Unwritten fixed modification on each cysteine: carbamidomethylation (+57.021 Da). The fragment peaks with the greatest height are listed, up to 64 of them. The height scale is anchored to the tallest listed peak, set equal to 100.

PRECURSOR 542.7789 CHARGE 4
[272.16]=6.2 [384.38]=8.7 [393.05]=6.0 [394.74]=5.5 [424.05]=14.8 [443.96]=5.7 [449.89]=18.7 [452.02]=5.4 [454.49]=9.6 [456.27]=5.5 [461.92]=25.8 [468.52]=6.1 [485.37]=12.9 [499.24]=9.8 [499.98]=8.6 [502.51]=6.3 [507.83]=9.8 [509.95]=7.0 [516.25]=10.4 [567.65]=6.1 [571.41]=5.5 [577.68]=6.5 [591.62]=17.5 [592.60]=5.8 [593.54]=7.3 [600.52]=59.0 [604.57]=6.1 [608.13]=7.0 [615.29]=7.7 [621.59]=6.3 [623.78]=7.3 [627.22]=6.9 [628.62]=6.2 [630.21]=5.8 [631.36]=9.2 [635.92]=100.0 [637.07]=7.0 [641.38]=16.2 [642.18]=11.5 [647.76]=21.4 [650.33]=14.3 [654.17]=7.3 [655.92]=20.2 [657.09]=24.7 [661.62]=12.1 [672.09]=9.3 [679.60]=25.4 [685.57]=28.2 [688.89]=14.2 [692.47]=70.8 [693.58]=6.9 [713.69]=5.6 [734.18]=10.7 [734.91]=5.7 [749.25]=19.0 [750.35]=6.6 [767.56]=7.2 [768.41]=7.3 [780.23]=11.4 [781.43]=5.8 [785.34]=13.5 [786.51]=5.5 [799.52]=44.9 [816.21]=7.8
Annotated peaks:
y6: 780.23
y9(2+): 600.52
y10(2+): 635.92
y11(2+): 692.47
y12(2+): 749.25
y13(2+): 799.52
b6: 571.41
b8: 785.34
b9(2+): 449.89
b10(2+): 485.37
b8-NH3: 768.41
y6 isotope: 781.43
b8 isotope: 786.51
Likeliest peptide: NAGQTVTIIAQYKPEEYSR, very strong, 99%
Formula: C95H150N26O32 | Monoisotopic mass: 2167.0909 Da | Bond coverage: 6 of 18 | Order not fixed by the main ion series: N1-V6, Q11-K13, P14-R19

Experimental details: Organisms in this study: Mus musculus and Rattus norvegicus. Experimental condition: material: brain membrane fraction; treatment: affinity purification with anti-NRX1A; method: Orbitrap Elite, CID top10. Proteolysis was carried out with trypsin. Frag. method: CID. Fragment m/z values are accurate only to about 0.5.